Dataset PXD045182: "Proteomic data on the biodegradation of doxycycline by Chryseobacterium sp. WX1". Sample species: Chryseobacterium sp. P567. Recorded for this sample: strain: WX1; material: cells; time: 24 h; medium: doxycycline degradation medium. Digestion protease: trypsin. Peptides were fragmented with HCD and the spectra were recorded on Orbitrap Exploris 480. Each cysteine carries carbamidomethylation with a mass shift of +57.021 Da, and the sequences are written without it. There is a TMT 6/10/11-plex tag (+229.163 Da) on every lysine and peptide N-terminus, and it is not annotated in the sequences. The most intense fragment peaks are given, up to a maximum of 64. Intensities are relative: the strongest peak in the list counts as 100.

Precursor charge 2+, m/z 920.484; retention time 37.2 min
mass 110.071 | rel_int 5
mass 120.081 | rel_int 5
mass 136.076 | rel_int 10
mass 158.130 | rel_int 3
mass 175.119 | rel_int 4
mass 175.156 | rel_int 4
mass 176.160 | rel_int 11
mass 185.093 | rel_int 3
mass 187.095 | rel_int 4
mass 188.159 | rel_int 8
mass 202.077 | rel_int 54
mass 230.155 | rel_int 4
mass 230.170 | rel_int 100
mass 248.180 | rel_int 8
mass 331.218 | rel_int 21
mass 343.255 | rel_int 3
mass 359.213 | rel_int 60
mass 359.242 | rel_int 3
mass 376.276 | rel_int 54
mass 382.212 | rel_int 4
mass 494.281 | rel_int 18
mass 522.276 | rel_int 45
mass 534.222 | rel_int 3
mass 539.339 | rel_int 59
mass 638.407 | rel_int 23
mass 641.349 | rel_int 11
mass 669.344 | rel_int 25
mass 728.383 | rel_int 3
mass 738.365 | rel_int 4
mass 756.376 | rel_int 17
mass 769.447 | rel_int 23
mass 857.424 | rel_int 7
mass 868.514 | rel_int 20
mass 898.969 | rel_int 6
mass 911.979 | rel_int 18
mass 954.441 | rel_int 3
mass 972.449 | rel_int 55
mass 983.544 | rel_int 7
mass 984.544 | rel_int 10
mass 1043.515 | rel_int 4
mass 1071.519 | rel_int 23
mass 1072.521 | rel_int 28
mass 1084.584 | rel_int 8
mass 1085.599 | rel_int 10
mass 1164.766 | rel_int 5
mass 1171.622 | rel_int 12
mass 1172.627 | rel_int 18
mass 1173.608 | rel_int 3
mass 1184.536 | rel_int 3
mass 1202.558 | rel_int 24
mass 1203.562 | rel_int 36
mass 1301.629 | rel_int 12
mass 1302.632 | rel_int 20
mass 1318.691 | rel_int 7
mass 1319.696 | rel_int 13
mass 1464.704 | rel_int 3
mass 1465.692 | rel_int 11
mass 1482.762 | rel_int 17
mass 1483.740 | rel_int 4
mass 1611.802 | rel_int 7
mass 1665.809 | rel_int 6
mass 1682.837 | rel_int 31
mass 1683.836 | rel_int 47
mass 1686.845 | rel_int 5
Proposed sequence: EYFSTDVMVYK
Confidence in the match: firm
Theoretical neutral mass: 1838.9530 Da
Explained intensity: 65%
Bond coverage: 10 of 10
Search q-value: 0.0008
Observed mass: 1838.953 Da
Annotated peaks:
376.28,y1+
539.34,y2+
638.41,y3+
769.45,y4+
868.51,y5+
983.54,y6+
1084.58,y7+
1171.62,y8+
1318.69,y9+
359.21,b1+
522.28,b2+
669.34,b3+
756.38,b4+
857.42,b5+
972.45,b6+
1071.52,b7+
1202.56,b8+
1301.63,b9+
1464.70,b10+
738.37,b4-H2O+
954.44,b6-H2O+
331.22,a1+
494.28,a2+
641.35,a3+
728.38,a4+
911.98,prec-NH3++
120.08,immonium F
136.08,immonium Y
230.17,cleaved tag
1072.52,b7+ isotope